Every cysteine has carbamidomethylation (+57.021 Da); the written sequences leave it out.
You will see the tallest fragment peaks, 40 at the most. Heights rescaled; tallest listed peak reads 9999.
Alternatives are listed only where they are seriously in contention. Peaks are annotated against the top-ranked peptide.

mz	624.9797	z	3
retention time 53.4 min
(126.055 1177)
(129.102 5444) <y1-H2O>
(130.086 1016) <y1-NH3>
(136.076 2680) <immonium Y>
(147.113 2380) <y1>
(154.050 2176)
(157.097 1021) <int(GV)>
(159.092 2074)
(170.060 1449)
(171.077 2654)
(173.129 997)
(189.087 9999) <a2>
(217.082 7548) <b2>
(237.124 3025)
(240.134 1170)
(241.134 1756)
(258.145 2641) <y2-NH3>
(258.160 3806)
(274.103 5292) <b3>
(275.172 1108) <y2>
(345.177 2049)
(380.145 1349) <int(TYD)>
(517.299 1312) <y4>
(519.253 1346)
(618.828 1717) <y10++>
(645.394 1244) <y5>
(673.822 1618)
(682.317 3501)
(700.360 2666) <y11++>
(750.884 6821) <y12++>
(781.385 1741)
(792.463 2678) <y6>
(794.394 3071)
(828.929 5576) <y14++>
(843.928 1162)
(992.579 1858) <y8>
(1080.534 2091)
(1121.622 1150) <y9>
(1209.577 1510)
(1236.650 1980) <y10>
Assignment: SEGVTYDESIFKEIQK
ID confidence: secure, 99%
Other contenders: n/a
PTMs: none
Molecular formula: C83H129N19O30
Precursor error: +1.1 ppm
Bonds covered: 12 of 15
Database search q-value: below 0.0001
Source protein: Ribonucleotide reductase of class III (Anaerobic), large subunit (nrdD, A0AA86AIQ1)
Taxon: Sulfurospirillum multivorans
Measured neutral mass: 1871.917 Da
Order not shown by the fragments: S1-E2, S9-I10, E13-I14

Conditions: Species in the dataset: Sulfurospirillum multivorans and Sulfurospirillum cavolei NBRC 109482. Conditions of this sample: material: cells; extract: crude extract, short SDS gel cleanup. Peptides were produced with trypsin as the protease. MS instrument: Orbitrap Fusion | fragmentation: HCD.